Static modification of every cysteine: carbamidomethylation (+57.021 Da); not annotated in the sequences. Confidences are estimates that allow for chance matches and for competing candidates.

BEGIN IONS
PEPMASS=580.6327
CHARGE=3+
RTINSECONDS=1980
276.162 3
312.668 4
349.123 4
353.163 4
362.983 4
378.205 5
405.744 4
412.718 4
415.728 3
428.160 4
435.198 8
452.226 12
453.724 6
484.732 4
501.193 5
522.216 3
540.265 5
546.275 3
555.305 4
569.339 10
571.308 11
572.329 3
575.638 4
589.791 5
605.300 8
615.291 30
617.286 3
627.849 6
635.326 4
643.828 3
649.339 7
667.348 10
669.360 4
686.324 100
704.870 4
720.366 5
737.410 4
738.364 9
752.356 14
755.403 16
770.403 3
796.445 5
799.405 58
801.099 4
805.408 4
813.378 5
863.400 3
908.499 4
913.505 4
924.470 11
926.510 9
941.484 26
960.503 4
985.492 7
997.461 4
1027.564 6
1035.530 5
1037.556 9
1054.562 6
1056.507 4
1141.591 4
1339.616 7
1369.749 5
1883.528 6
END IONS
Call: QKIGEQAWIAYYNR 90%
Monoisotopic mass: 1738.8791 Da
Error: -1.6 ppm
Cleavages seen: 6 of 13
Protein: Starch-binding associating with outer membrane (SAMN05444388_103394, A0A1M5LA70)
Location: 407-420
Taxon: Flavobacterium johnsoniae
Observed mass: 1738.876 Da
Stretches of unproven order: Q1-Q6, Y12-R14
Peak annotations: b7++ = 378.205, y3-NH3 = 435.198, y3 = 452.226, y7-NH3++ = 484.732, y4 = 615.291, b6-NH3 = 667.348, y5 = 686.324, b7-NH3 = 738.364, b7 = 755.403, y6 = 799.405, b8-NH3 = 924.470, b8 = 941.484, y7 = 985.492, b9-NH3 = 1037.556, b9 = 1054.562, y8 = 1056.507

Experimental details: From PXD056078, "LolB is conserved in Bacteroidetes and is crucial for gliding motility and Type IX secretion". The sample originates from Flavobacterium johnsoniae. Enzyme used for proteolysis: trypsin. Spectrometer: timsTOF Pro.